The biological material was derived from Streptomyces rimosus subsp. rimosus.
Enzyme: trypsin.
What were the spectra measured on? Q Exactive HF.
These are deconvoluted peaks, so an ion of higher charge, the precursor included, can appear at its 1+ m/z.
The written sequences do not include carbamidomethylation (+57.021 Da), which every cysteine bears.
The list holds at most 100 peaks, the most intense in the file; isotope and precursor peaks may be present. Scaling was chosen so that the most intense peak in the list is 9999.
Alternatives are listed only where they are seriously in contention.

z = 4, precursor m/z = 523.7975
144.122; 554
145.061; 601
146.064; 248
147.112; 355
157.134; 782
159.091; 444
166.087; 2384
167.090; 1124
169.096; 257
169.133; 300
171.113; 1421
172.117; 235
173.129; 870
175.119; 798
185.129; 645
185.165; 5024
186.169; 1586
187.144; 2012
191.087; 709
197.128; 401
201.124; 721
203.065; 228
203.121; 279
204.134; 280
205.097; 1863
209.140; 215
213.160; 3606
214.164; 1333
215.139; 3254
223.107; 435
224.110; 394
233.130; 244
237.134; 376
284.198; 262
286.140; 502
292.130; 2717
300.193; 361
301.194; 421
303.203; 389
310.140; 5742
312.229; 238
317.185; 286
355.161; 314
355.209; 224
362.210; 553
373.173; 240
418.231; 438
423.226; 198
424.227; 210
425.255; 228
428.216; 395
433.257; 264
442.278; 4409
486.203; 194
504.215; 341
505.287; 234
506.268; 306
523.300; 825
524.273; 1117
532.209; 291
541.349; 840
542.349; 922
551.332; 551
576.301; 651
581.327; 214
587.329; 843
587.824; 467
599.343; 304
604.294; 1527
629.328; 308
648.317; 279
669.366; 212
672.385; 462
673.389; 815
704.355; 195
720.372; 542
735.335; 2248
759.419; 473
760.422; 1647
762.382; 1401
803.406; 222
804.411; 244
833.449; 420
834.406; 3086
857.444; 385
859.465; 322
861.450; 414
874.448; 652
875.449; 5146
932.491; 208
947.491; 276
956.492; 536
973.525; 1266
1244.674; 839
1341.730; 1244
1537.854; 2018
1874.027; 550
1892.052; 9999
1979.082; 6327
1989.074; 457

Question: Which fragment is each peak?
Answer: 175.119 is y1 +R | 720.372 is y6 | 973.525 is y8 +PR | 587.329 is y10++ +SI | 1244.674 is y11 +A | 1341.730 is y12 +P | 1537.854 is y14 +PV | 1892.052 is y17 +PTR | 1979.082 is y18 +S | 201.124 is b2 +IS | 956.492 is y8-NH3 | 760.422 is y14-H2O++ | 1874.027 is y17-H2O | 551.332 is b11-H2O++ | 173.129 is a2 | 286.140 is int. SPT | 355.209 is int. PTR

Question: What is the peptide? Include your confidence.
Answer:
1) ISPTRPVPASIPRPEYVGR: 99%

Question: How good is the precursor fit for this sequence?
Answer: Theoretical m/z 523.7970; mass error +0.9 ppm.

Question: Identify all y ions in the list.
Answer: y1, y6, y8, y10, y11, y12, y14, y17 and y18.